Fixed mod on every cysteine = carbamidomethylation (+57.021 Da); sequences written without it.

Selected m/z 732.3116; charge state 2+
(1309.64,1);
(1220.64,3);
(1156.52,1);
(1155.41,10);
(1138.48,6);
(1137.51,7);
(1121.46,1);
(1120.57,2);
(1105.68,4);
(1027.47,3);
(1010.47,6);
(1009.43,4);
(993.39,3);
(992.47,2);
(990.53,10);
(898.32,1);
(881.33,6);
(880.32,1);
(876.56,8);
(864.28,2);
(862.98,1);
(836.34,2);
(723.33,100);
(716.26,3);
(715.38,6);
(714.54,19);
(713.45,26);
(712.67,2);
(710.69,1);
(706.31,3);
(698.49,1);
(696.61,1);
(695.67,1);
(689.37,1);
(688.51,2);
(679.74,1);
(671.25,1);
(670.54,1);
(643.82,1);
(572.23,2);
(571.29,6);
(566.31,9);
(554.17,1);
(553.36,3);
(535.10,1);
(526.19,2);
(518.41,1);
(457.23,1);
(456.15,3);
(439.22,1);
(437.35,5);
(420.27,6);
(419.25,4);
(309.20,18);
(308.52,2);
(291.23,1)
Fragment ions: y3 (309.20); y4-H2O (419.25); y4-NH3 (420.27); y4 (437.35); b4-H2O (456.15); y9²⁺ (553.36); y5 (566.31); b5-NH3 (571.29); b5-NH3+i (572.23); y6 (713.45); p-H2O²⁺ (723.33); y7 (876.56); b7-NH3 (881.33); y8 (990.53); b8-H2O (1009.43); b8-NH3 (1010.47); b8 (1027.47); y9 (1105.68); b9-H2O (1137.51); b9 (1155.41); b9+i (1156.52); y10 (1220.64)
Assignment: QDDDNYFEQPGK[+8.0142]
Match confidence: firm, 99%
Formula: C56[13C]6H86N14[15N]2O25
Calculated mass: 1462.6092 Da
Intensity explained: 75%
Backbone bonds with an ion: 8 of 11
Neutral mass: 1462.609 Da
Order not shown by the fragments: Q1-D2, P10-K12

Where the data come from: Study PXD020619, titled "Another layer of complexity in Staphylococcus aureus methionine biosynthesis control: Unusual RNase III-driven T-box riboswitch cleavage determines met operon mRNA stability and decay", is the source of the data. Material from Staphylococcus aureus subsp. aureus str. Newman was analysed. The protease used was trypsin. Fragmentation type: CID. MS2 resolution: low (0.5 m/z tolerance).